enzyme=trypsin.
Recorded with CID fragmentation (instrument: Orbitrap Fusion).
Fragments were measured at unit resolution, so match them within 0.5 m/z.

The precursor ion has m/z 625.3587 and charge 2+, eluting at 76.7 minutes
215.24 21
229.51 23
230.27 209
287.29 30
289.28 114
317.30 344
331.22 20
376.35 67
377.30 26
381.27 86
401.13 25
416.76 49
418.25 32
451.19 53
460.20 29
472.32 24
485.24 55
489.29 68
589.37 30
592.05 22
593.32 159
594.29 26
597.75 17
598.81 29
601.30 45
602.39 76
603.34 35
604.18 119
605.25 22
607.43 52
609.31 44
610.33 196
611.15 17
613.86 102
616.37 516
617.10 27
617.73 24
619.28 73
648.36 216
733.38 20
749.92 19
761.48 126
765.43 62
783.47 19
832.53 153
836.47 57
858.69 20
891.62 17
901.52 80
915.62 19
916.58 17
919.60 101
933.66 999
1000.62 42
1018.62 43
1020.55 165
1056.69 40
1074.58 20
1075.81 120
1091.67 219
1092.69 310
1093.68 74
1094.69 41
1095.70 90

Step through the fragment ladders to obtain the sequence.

With a charge of 2+, the precursor at m/z 625.3587 amounts to 1248.703 Da as a neutral molecule.

y-ion ladder, read starting at the C-terminus, from H2O plus a proton (19.018):
y? 331.22: +312.20 = tentatively R + R
y? 418.25: +87.03 = S
y? 489.29: +71.04 = A
y? 602.39: +113.10 = L/I
y? 765.43: +163.04 = Y
y? 836.47: +71.04 = A
y? 933.66: +97.19 = P
Gap from the last y ion to MH+: 316.05 = S with the terminal +229.16

For the b series, read from the N-terminus and start from a proton (1.007):
b1 317.30: +316.29 = S with the terminal +229.16
b3 485.24: +167.94 = tentatively A + P, order unknown
b4 648.36: +163.12 = Y
b5 761.48: +113.12 = L/I
b6 832.53: +71.05 = A
b7 919.60: +87.07 = S
b8 1018.62: +99.02 = V
b9 1075.81: +57.19 = G
MH+ less water exceeds the last b ion by 155.89, corresponding to R

The matched peptide is (+229.16)-SPAYLASVGR, calculated mass 1248.703 Da. The steps do not tell L from I, so the letters chosen there are not shown by the ladders.

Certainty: 0.99
Peak labels: 933.66 y9+, 616.37 p-H2O++, 317.30 b1+, 648.36 b4+, 832.53 b6+, 761.48 b5+, 1075.81 b9+, 289.28 a1+, 919.60 b7+, 901.52 b7-H2O+, 602.39 y6+, 489.29 y5+, 765.43 y7+, 836.47 y8+, 485.24 b3+, 1018.62 b8+, 1000.62 b8-H2O+, 603.34 y6+ isotope, 418.25 y4+, 472.32 y5-NH3+, 215.24 y2-NH3+, 331.22 y3+